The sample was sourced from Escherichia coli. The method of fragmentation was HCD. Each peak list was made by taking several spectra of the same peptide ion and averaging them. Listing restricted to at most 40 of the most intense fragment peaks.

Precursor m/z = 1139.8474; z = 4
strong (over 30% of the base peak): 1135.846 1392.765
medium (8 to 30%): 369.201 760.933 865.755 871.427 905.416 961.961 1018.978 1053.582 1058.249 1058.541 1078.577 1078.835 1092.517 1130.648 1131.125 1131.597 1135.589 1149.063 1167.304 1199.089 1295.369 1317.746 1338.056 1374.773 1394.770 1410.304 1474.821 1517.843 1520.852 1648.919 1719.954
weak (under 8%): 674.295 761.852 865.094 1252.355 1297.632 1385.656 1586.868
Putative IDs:
- MDGNKQEAALGAGAAHSEALNFIVNTILAQKPELSAQLTAIGHR (0.90)
Mods: none; Chemical formula: C197H323N59O63S; Theoretical neutral mass: 4555.3605 Da; Matched intensity: 62%; Bonds covered: 14 of 43; Source protein: Acetate kinase (ackA, P0A6A3)
Peak assignments: 369.20: y3 | 1053.58: y10 | 1392.77: y13 | 1520.85: y14 | 760.93: y14 2+ | 1648.92: y15 | 1719.95: y16 | 1130.65: y21 2+ | 1317.75: y24 2+ | 1517.84: y28 2+ | 674.30: b6 | 1385.66: b15 | 761.85: b16 2+ | 905.42: b19 2+ | 961.96: b20 2+ | 1018.98: b21 2+ | 1092.52: b22 2+ | 1149.06: b23 2+ | 1135.59: parent-NH3 4+ | 1135.85: parent-NH3 4+ 13C